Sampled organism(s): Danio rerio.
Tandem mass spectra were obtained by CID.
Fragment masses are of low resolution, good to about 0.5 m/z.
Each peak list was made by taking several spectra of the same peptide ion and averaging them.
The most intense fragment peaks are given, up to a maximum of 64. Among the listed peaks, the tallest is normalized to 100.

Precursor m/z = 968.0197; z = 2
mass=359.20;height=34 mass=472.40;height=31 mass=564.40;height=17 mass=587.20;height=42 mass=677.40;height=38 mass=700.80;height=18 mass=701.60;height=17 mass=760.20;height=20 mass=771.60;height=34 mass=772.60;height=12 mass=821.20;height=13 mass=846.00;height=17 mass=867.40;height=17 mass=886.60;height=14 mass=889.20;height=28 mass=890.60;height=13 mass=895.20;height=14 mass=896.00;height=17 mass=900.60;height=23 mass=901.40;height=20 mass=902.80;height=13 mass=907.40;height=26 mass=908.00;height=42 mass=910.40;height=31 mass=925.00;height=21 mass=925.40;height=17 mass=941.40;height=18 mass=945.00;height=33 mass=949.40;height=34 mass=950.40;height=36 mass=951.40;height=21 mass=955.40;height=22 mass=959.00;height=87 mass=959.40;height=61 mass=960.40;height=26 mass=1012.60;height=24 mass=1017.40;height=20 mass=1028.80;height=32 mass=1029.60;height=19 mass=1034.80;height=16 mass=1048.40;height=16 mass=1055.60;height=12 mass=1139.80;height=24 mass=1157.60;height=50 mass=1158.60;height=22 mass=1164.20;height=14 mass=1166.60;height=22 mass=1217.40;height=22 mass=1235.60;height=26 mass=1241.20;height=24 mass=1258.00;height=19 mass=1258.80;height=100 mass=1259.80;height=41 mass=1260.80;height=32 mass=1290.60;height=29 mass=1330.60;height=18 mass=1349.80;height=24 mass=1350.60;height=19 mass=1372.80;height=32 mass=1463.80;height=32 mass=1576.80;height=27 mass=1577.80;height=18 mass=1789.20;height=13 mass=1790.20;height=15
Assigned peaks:
m/z 359.20: y3
m/z 472.40: y4
m/z 587.20: y5
m/z 771.60: y7
m/z 900.60: y8
m/z 1028.80: y9
m/z 1157.60: y10
m/z 1258.80: y11
m/z 886.60: y16 2+
m/z 564.40: b5
m/z 677.40: b6
m/z 907.40: b8
m/z 1235.60: b11
m/z 1463.80: b13
m/z 1576.80: b14
m/z 1789.20: b16
m/z 821.20: y15-H2O 2+
m/z 1017.40: b9-H2O
m/z 1330.60: b12-H2O
m/z 959.00: precursor-H2O 2+
m/z 772.60: y7 13C
m/z 1158.60: y10 13C
m/z 1259.80: y11 13C
m/z 1577.80: b14 13C
m/z 1790.20: b16 13C
Assignment: YLTDALTEQEALDILVK
Probability correct: 99%
Also possible: nothing close
PTMs: none | Calculated mass: 1934.0248 Da | Share of listed intensity explained: 47% | Bond coverage: 12 of 16 | Residues whose order the peaks leave open: L2-A5, L15-V16